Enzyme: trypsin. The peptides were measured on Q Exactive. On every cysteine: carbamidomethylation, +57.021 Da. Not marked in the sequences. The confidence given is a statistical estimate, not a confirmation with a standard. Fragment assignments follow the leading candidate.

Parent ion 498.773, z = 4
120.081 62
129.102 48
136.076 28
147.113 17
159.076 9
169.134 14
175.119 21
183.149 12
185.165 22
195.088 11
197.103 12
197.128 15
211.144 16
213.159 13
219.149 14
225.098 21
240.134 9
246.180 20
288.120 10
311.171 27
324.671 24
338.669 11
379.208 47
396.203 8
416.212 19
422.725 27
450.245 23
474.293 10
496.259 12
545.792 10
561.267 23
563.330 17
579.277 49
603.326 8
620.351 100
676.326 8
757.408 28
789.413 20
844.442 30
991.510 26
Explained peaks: y_1 +R at 175.119; y_4 +GAF at 450.245; y_5 +L at 563.330; y_6 +G at 620.351; y_7 +H at 757.408; y_7 2+ at 379.208; y_8 +S at 844.442; y_8 2+ at 422.725; y_9 +F at 991.510; y_9 2+ at 496.259; y_10 2+ +V at 545.792; b_2 +TG at 159.076; b_3 +E at 288.120; b_4 +K at 416.212; b_5 +Y at 579.277; b_6 +P at 676.326; b_6 2+ at 338.669; b_7 +L at 789.413; y_6-NH3 at 603.326; b_5-H2O at 561.267; internal PL-CO at 183.149; internal IV-CO at 185.165; internal HG at 195.088; internal SH-CO at 197.103; internal PL at 211.144; internal IV at 213.159; internal SH at 225.098; imm F at 120.081; imm Y at 136.076
Match: TGEKYPLIVFSHGLGAFR - 99%
Mods: none; Monoisotopic mass: 1991.0629 Da; Share of listed intensity explained: 77%; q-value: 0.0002